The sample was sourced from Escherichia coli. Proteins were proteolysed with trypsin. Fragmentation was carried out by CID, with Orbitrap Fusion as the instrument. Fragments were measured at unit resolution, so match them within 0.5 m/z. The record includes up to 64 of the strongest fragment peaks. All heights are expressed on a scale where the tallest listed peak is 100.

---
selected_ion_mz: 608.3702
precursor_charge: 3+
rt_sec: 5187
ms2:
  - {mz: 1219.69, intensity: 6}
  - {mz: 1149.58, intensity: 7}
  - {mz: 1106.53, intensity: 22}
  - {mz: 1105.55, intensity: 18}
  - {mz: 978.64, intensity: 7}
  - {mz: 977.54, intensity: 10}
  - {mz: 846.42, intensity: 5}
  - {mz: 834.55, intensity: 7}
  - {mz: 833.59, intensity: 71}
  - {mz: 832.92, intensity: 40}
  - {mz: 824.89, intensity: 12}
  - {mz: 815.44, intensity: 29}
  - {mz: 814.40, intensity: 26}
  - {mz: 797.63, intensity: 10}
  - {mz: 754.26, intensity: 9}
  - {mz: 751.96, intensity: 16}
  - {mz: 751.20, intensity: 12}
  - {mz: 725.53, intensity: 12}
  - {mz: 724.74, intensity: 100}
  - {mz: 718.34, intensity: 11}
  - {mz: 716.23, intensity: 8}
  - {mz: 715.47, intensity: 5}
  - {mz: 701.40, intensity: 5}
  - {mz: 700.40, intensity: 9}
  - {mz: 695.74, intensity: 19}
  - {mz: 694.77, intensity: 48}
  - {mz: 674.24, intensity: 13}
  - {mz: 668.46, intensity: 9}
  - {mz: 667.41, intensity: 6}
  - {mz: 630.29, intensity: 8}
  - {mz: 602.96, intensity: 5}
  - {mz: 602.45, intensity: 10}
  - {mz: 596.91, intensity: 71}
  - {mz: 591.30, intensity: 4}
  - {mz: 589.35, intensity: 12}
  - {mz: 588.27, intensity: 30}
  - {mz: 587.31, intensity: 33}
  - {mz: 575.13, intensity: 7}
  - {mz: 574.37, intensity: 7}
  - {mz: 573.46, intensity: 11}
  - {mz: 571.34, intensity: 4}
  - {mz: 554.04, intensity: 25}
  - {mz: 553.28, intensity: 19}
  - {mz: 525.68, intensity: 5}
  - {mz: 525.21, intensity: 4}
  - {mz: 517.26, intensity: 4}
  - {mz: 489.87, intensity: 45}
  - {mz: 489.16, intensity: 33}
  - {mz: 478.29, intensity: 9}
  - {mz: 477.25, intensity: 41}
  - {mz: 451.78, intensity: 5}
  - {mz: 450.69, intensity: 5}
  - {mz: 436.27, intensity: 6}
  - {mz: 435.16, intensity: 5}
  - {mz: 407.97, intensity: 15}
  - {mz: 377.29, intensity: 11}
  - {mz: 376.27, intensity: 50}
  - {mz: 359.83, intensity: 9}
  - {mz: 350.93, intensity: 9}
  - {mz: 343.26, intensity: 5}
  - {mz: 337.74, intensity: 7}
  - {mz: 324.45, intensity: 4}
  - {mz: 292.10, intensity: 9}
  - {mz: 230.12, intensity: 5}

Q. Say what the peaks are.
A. 343.26 b1, 359.83 y4++, 376.27 y1, 377.29 y1 iso1, 407.97 b5++, 477.25 y2, 478.29 y2 iso1, 489.16 b6++, 553.28 b3 or b7++, 587.31 y3-H2O, 602.45 prec-H2O+++, 667.41 b4, 674.24 b9++, 700.40 y4-H2O, 715.47 b10-H2O++, 718.34 y4, 724.74 b10++, 814.40 b5, 846.42 y5, 977.54 b6, 978.64 b6 iso1, 1105.55 b7

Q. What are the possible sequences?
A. (tmt)-LPLNFYQIQTK(tmt) [99%]

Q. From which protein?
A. Proline--tRNA ligase (proS, Q8X8W2), residues 128 to 138.

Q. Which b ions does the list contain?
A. b1, b4, b5, b6, b7, b9 and b10.

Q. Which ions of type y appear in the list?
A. y1, y2, y4 and y5.

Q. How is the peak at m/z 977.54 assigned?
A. The ion at m/z 977.54 is b6, corresponding to the first 6 residues (LPLNFY), charge 1+.